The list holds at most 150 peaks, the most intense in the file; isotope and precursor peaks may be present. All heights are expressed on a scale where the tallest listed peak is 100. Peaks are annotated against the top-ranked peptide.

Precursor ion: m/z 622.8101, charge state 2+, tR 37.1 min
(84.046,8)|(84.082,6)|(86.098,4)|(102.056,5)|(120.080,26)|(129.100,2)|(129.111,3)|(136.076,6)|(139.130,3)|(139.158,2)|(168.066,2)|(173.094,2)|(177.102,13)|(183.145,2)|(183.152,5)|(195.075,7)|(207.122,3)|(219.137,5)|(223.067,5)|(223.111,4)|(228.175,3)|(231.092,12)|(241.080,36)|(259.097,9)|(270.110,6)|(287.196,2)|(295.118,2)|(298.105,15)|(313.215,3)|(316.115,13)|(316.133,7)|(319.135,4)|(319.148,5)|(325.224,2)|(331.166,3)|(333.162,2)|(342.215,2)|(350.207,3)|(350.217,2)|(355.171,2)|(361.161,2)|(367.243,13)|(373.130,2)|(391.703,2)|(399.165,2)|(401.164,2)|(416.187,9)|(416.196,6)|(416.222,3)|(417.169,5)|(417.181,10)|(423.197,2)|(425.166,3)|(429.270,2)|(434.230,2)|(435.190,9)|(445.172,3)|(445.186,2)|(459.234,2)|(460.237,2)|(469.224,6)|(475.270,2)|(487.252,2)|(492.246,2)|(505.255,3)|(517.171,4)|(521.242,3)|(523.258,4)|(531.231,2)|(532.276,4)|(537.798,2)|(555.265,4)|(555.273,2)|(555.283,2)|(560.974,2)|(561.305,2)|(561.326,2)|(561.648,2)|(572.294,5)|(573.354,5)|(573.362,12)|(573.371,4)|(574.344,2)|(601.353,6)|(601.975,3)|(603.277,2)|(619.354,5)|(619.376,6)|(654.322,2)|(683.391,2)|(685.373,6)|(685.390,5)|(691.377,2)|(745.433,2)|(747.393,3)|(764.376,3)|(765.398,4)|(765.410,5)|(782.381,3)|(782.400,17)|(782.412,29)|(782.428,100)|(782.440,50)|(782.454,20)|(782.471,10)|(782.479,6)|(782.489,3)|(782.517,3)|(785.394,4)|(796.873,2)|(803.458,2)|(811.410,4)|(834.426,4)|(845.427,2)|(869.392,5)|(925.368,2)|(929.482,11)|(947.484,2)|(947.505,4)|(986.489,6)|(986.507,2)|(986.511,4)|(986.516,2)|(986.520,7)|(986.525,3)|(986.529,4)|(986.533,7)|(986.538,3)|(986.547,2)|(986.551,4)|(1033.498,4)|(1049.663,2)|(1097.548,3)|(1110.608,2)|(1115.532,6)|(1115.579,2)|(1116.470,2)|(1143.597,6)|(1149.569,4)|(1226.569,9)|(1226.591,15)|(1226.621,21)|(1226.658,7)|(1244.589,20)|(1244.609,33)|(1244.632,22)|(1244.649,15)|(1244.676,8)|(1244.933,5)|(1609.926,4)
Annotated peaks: 319.135 = y_2 +HY | 416.196 = y_3 +P | 572.294 = y_4 +R | 685.373 = y_5 +I | 782.428 = y_6 +P | 929.482 = y_7 +F | 986.520 = y_8 +G | 1115.579 = y_9 +E | 259.097 = b_2 +EE | 316.115 = b_3 +G | 532.276 = b_9²⁺ | 555.265 = y_4-NH3 | 765.410 = y_6-NH3 | 1097.548 = y_9-H2O | 241.080 = b_2-H2O | 298.105 = b_3-H2O | 445.172 = b_4-H2O | 811.410 = b_7-H2O | 523.258 = b_9-H2O²⁺ | 102.056 = a_1 | 1244.609 = p | 367.243 = int PIR | 601.353 = int PIRPH | 86.098 = imm(L/I) | 120.080 = imm(F) | 136.076 = imm(Y)
Ranking: {"EEGFPIRPHY": "very high, 99%"}
Molecular formula: C58H81N15O16
Matched intensity: 34%
Bonds covered: 9 of 9
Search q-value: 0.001
Neutral mass: 1243.606 Da
Order taken from the database: none

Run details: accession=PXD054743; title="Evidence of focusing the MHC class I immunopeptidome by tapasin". Sample organism: Homo sapiens. Sample conditions: strain: LCL 721.220; material: B-lymphoblast cell line; genotype: HLA-B*44:02 with tapasin; extract: MHC class I immunoaffinity purified peptides, acid eluted; fraction: 6. Enzyme: none (no digestion step). Acquisition instrument: TripleTOF 5600.